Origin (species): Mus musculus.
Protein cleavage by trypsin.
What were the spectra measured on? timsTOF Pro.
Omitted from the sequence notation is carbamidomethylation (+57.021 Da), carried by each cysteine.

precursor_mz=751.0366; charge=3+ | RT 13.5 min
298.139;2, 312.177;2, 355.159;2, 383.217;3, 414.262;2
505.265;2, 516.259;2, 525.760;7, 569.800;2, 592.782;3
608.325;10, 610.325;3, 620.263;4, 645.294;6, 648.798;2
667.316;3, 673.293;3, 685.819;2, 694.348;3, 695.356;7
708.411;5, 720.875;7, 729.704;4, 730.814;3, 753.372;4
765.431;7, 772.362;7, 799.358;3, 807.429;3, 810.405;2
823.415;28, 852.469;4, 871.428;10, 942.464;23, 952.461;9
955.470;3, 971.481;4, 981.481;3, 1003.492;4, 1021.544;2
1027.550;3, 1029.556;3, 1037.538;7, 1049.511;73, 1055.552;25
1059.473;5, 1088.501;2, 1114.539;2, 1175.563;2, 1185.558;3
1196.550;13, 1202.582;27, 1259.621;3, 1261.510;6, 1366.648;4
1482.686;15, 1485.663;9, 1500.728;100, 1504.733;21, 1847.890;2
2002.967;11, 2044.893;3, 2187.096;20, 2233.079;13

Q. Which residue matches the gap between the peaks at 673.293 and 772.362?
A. The separation is 99.069, consistent with valine (V) at residue mass 99.068.

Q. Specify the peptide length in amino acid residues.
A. Length: 21 residues.

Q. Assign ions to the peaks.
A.
383.217  y3+
608.325  y5+
695.356  y6+
823.415  y8+
952.461  y9+
1049.511  y10+
1196.550  y11+
2002.967  y19+
673.293  b6+
772.362  b7+
871.428  b8+
942.464  b9+
1055.552  b10+
1202.582  b11+
516.259  y10-H2O++
1037.538  b10-H2O+
645.294  a6+
1027.550  a10+
729.704  precursor-CH4SO+++
298.139  PEA internal
355.159  PEAG internal

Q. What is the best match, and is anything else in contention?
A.
1. TFTGEHVVALM(ox)PEAGSPQHAR: 0.99

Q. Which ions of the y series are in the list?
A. y3, y5, y6, y8, y9, y10, y11 and y19.